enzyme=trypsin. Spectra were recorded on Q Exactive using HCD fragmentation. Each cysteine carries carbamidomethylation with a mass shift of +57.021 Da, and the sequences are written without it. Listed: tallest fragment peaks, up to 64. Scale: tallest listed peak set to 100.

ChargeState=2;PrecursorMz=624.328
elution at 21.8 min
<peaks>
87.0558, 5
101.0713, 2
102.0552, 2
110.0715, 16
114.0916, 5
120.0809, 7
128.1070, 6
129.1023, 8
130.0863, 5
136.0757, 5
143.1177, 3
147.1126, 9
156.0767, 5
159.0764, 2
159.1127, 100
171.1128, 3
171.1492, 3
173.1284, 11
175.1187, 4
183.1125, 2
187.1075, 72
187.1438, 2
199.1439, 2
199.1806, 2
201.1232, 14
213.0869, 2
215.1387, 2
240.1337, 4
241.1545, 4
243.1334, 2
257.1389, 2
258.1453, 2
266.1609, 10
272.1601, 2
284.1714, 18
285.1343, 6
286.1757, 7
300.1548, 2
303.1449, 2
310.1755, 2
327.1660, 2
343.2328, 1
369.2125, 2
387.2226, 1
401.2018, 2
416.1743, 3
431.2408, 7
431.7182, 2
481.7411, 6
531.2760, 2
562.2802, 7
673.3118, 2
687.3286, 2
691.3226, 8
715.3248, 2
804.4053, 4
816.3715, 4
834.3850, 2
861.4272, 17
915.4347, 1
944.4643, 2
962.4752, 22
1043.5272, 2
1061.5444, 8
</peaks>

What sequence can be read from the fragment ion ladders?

For precursor m/z 624.328 and charge 2+: neutral mass 1246.641 Da.

From a start of water plus a proton (19.018), the y ions read from the C-terminal end:
y1 147.1126: +128.0948 = K
y2 284.1714: +137.0588 = H
y3 431.2408: +147.0694 = F
y4 562.2802: +131.0394 = M
y5 691.3226: +129.0424 = E
y6 804.4053: +113.0827 = L/I
y7 861.4272: +57.0219 = G
y8 962.4752: +101.0480 = T
y9 1061.5444: +99.0692 = V
Gap from the last y ion to MH+: 186.10 = possibly S + V

Beginning at a proton (1.007), read the b ions from the N-terminus:
b2 187.1075: +186.1002 = possibly S + V
b3 286.1757: +99.0682 = V
b4 387.2226: +101.0469 = T

Together the steps give [186.1002 Da]VTGLEMFHK, with each open stretch written as its mass. Each L may be isoleucine.

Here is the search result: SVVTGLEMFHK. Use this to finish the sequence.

- SV: calculated 186.100, observed 186.1002
Calculated mass 1246.638 Da; observed 1246.641 Da.

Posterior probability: 99%
Assigned peaks: 147.1126: y1+; 284.1714: y2+; 431.2408: y3+; 562.2802: y4+; 691.3226: y5+; 804.4053: y6+; 861.4272: y7+; 962.4752: y8+; 481.7411: y8++; 1061.5444: y9+; 531.2760: y9++; 187.1075: b2+; 286.1757: b3+; 387.2226: b4+; 129.1023: y1-H2O+; 130.0863: y1-NH3+; 266.1609: y2-H2O+; 673.3118: y5-H2O+; 944.4643: y8-H2O+; 1043.5272: y9-H2O+; 369.2125: b4-H2O+; 159.1127: a2+; 143.1177: int GL-CO; 159.0764: int TG; 171.1128: int GL; 171.1492: int VV-CO; 173.1284: int VT-CO; 183.1125: int VT-H2O; 199.1439: int VV; 201.1232: int VT; 215.1387: int LE-CO; 240.1337: int VTG-H2O; 243.1334: int LE; 257.1389: int FH-CO; 258.1453: int VTG; 272.1601: int TGL; 285.1343: int FH; 300.1548: int GLE; 401.2018: int TGLE; 416.1743: int MFH; 102.0552: Imm-E; 110.0715: Imm-H; 120.0809: Imm-F